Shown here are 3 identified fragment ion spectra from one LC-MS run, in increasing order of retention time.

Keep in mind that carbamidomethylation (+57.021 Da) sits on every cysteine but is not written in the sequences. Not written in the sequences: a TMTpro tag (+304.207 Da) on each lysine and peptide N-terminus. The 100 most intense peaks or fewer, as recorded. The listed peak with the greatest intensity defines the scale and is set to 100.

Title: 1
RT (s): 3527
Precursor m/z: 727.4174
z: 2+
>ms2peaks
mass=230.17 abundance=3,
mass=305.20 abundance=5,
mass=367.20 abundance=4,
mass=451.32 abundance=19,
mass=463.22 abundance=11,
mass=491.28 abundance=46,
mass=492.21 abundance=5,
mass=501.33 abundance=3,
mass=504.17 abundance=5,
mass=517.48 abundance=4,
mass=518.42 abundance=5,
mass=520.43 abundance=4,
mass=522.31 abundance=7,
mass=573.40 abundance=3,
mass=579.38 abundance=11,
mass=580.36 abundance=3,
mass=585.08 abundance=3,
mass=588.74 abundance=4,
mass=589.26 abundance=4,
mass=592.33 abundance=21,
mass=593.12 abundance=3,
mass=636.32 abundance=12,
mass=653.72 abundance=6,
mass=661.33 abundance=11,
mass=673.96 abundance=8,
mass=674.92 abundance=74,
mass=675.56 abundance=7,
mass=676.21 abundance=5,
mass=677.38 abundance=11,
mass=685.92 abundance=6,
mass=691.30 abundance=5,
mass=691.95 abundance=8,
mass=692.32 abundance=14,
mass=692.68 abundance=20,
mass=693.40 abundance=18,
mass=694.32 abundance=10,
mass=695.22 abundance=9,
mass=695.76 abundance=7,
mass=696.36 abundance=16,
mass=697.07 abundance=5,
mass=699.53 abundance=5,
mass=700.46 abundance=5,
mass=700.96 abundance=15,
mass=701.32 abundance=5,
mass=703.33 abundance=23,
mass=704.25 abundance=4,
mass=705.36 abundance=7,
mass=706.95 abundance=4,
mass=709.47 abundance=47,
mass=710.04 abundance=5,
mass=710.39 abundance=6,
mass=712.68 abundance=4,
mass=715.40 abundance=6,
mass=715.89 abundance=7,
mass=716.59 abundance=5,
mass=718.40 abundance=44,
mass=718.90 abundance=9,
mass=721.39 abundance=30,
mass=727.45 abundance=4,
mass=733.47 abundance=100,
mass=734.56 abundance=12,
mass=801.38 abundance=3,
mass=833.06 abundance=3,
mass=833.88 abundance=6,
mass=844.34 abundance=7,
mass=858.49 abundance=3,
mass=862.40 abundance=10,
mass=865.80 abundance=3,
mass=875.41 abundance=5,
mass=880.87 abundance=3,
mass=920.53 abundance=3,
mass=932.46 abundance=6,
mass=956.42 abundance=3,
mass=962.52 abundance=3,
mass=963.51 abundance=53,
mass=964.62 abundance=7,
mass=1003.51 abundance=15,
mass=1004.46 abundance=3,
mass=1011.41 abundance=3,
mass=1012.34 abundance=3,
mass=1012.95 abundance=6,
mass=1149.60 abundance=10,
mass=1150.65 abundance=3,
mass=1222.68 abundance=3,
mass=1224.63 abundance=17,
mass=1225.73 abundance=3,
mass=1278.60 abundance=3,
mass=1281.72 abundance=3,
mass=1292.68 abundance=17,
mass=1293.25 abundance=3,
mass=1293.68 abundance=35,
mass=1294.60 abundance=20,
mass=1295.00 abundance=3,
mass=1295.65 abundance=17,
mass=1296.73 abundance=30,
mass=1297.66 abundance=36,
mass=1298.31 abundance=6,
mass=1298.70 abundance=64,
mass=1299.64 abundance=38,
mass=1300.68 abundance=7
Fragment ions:
451.32: y1
522.31: y2
579.38: y3
636.32: y4
733.47: y5
367.20: y5²⁺
862.40: y6
963.51: y7
491.28: b1
592.33: b2
721.39: b3
875.41: b5
932.46: b6
1003.51: b7
715.40: y5-H2O
703.33: b3-H2O
463.22: a1
693.40: a3
718.40: precursor-H2O²⁺
492.21: b1 13C
580.36: y3 13C
704.25: b3-H2O 13C
734.56: y5 13C
964.62: y7 13C
1004.46: b7 13C
Ranked matches:
  WTEPGGAK (firm, 99%)
Error: -1.3 ppm; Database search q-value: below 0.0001; Protein match: Beta-galactosidase (KY5_7374, A0A291QLF4); Location: 172-179

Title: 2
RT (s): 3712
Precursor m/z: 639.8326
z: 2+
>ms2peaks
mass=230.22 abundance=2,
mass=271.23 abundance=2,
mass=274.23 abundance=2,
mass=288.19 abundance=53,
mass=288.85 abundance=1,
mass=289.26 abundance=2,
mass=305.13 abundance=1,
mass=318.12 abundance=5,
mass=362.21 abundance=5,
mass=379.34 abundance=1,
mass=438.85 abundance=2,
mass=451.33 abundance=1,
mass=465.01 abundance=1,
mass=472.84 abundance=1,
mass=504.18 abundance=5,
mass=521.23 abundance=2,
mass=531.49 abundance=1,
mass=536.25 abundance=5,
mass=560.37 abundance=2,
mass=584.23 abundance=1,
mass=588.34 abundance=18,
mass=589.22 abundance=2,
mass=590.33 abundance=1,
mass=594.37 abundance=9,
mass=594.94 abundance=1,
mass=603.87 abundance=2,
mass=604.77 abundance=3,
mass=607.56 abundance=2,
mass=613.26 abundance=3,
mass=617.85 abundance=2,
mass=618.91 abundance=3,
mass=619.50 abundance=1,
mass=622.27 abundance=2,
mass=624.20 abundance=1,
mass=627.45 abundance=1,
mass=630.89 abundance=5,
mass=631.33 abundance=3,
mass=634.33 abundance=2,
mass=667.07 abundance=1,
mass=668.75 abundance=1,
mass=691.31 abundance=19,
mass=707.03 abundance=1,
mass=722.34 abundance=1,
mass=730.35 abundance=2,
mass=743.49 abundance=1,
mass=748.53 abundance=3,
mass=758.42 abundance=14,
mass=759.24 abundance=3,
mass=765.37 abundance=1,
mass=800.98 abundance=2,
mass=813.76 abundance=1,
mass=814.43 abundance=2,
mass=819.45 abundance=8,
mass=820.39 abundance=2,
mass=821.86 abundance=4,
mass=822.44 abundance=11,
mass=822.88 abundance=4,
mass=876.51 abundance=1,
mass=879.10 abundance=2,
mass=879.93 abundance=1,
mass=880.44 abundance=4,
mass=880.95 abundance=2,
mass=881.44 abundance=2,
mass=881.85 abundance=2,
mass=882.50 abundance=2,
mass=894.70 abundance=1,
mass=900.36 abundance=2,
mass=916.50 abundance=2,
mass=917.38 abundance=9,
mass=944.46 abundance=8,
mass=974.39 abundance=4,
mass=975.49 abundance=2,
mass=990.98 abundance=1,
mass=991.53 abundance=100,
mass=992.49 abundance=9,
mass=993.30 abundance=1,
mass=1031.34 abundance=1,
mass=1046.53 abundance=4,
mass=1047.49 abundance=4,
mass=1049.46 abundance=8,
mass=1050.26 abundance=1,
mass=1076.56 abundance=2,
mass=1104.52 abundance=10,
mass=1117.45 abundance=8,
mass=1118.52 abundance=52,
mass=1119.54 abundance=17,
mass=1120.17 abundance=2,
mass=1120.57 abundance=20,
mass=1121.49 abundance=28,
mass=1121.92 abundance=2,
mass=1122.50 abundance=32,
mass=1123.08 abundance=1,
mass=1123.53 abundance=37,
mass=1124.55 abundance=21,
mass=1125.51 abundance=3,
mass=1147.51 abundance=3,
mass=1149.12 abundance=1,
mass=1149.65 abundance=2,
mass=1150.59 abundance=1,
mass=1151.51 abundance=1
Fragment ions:
521.23: y3
691.31: y5
917.38: y7
362.21: b1
588.34: b3
758.42: b5
944.46: b6
1104.52: b7
318.12: y2-NH3
504.18: y3-NH3
630.89: precursor-H2O²⁺
589.22: b3 13C
759.24: b5 13C
Ranked matches:
  GPEGIWCR (good, 90%)
Error: -0.4 ppm; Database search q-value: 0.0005; Protein match: Uncharacterized protein (KY5_0160c, A0A291Q100); Location: 420-427

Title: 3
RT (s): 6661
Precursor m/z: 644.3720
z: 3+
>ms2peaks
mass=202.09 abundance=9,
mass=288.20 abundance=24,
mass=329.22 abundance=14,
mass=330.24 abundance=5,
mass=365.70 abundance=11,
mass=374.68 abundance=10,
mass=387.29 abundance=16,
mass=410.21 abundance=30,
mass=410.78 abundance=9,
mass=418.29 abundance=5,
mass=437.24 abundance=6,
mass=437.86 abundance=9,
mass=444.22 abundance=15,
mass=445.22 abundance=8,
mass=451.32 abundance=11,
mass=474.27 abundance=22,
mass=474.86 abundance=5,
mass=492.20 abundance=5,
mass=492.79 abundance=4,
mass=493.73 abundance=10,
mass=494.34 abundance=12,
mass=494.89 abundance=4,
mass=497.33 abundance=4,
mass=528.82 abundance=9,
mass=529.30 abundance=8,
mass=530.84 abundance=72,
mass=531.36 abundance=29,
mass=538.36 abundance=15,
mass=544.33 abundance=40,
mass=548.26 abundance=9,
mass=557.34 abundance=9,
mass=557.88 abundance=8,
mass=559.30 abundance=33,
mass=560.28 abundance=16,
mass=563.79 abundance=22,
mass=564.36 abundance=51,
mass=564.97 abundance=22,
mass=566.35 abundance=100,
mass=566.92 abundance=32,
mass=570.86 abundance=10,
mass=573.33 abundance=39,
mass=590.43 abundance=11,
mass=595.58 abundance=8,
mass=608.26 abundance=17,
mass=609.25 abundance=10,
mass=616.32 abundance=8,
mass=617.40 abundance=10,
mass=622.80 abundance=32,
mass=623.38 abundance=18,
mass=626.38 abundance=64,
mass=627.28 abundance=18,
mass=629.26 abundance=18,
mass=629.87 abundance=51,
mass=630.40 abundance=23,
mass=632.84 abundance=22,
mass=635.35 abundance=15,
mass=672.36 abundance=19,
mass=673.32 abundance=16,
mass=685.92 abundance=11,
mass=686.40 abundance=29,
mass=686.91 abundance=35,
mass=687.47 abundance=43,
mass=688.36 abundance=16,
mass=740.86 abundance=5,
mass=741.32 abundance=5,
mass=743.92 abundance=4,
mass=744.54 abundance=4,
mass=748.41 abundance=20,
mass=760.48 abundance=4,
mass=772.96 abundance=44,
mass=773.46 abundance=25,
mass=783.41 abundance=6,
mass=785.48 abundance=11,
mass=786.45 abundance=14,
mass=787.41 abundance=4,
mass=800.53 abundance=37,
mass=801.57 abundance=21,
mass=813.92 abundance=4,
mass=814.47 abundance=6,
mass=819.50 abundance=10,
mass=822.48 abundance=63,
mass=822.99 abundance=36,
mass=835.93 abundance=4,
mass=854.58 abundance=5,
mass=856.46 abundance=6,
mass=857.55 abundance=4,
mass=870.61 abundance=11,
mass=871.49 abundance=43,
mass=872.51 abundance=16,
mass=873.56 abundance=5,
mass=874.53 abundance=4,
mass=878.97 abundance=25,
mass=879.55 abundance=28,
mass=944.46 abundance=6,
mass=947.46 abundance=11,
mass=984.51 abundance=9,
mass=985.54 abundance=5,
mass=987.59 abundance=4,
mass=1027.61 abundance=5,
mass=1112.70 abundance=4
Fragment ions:
288.20: y2
387.29: y3
573.33: y4
687.47: y5
800.53: y6
871.49: y7
984.51: y8
492.79: y8²⁺
1112.70: y9
548.26: b2
635.35: b3
748.41: b4
819.50: b5
947.46: b6
530.84: b7²⁺
566.35: b8²⁺
622.80: b9²⁺
772.96: b11²⁺
822.48: b12²⁺
878.97: b13²⁺
783.41: y6-NH3
688.36: y5 13C
801.57: y6 13C
872.51: y7 13C
985.54: y8 13C
Ranked matches:
  DQSLAQLALNWVLR (good, 90%)
Error: -1.0 ppm; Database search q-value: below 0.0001; Protein match: Putative ion channel subunit (KY5_5152c, A0A291QED4); Location: 288-301

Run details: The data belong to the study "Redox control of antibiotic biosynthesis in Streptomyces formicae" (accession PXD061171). The sample under study is from Streptomyces formicae. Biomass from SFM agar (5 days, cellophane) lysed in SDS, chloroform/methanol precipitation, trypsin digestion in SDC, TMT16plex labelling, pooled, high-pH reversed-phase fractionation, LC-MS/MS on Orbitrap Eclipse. Conditions of this sample: material: whole-cell biomass; medium: SFM agar; time: 5 days growth. Digestion was done with trypsin. Mass spectrometer Orbitrap Eclipse, fragmentation CID. MS2 resolution: low (0.5 m/z tolerance).